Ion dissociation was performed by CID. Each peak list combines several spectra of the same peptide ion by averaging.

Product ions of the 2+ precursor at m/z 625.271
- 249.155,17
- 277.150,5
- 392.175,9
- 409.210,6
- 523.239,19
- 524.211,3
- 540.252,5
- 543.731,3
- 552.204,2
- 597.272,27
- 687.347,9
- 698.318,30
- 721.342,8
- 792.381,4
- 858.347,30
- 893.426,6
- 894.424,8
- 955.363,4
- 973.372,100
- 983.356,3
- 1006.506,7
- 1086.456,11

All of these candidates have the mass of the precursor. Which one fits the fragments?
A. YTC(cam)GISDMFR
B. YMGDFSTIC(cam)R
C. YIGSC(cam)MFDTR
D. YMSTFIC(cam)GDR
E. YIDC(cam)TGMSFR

Option E: YIDC(cam)TGMSFR. Matches among the b and y ions: 2 for A, 2 for B, 4 for C, 2 for D and 11 for E.

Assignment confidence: 0.99
Peak annotations: a2 at 249.155; b2 at 277.150; b3 at 392.175; y3 at 409.210; a4 at 524.211; y4 at 540.252; y9^2 at 543.731; b4 at 552.204; y5 at 597.272; y6 at 698.318; y7 at 858.347; y8-18 at 955.363; y8 at 973.372; y9 at 1086.456